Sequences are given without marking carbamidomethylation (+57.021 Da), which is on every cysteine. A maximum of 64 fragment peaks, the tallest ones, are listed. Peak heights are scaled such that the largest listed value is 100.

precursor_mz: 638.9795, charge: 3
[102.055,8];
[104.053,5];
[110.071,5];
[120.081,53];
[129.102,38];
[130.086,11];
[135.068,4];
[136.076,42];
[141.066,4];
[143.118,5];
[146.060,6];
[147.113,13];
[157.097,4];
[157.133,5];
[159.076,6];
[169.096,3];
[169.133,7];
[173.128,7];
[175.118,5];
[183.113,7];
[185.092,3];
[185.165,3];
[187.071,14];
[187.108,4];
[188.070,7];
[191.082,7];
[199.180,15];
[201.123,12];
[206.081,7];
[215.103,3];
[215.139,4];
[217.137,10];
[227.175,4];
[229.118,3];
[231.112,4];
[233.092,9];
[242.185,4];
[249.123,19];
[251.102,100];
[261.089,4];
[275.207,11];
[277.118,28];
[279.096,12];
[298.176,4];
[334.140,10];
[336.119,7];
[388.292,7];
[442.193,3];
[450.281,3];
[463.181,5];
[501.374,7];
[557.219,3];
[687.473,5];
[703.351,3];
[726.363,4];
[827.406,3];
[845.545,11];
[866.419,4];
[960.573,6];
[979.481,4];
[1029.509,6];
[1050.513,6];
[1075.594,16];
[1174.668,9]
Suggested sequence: DYGEFEVDDGTSVLLKK
Confidence: highly likely
Monoisotopic mass: 1913.9258 Da
Error: -4.8 ppm
Intensity explained: 76%
Backbone bonds with an ion: 11 of 16
Taxon: Homo sapiens
Residues the ladder does not order: D1-Y2, E4-E6, G10-T11, S12-V13
Fragment assignments: 147.113 y1, 275.207 y2, 388.292 y3, 501.374 y4, 687.473 y6, 845.545 y8, 960.573 y9, 1075.594 y10, 1174.668 y11, 279.096 b2, 336.119 b3, 129.102 y1-H2O, 130.086 y1-NH3, 261.089 b2-H2O, 251.102 a2, 141.066 int(GT-H2O), 159.076 int(GT), 169.096 int(SV-H2O), 187.071 int(GE), 187.108 int(SV), 199.180 int(LL-CO), 201.123 int(EV-CO), 215.103 int(VD), 227.175 int(LL), 229.118 int(EV), 242.185 int(LK), 249.123 int(EF-CO), 277.118 int(EF), 334.140 int(GEF), 463.181 int(GEFE), 102.055 imm E, 120.081 imm F, 136.076 imm Y

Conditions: Species: Homo sapiens. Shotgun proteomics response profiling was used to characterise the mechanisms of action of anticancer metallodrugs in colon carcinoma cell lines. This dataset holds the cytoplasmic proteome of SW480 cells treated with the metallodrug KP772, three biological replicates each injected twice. Cytoplasmic protein fraction of SW480 cells, digested for shotgun proteomics and analysed by LC-MS/MS on a Q Exactive. Sample conditions: strain: SW480; material: cells; extract: cytoplasmic fraction; treatment: KP772; method: shotgun LC-MS/MS, Q Exactive. The protein sample was treated with trypsin for digestion. Fragmentation was carried out by HCD.